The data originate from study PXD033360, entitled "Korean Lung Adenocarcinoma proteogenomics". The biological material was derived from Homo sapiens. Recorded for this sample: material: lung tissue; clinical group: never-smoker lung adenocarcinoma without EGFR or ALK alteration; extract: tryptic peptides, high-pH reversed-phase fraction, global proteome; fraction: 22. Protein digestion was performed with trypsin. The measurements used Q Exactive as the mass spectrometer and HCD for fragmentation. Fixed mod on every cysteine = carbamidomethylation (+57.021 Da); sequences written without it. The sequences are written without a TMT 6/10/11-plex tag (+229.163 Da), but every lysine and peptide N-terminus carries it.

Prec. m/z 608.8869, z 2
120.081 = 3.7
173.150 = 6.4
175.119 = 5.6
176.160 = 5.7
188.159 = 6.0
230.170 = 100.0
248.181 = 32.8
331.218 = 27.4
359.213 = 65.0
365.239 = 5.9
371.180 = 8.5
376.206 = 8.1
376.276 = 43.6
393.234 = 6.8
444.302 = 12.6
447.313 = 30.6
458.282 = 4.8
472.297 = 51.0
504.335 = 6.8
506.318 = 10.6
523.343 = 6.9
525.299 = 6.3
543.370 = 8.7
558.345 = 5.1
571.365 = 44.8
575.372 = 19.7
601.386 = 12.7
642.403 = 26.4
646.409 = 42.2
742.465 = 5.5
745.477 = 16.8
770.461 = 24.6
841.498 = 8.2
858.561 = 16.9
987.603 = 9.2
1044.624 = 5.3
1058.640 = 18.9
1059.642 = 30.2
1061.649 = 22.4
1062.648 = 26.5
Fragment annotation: {"y1": 376.276, "y2": 447.313, "y3": 575.372, "y4": 646.409, "y5": 745.477, "y6": 858.561, "b1": 359.213, "b2": 472.297, "b3": 571.365, "b4": 642.403, "b5": 770.461, "b6": 841.498, "y3-NH3": 558.345, "a1": 331.218, "a2": 444.302, "a3": 543.370, "a5": 742.465, "tag ion": 230.170}
Assignment: ELVAQAK, 99%
Modified residues: only the fixed ones
Molecular formula: C49[13C]8H99N11[15N]2O15
Mass error: -0.0 ppm
Explained intensity: 69%
Protein match: Bcl-2-related ovarian killer protein (BOK, Q9UMX3)
Protein positions: 26-32
Measured neutral mass: 1215.759 Da
Order not shown by the fragments: none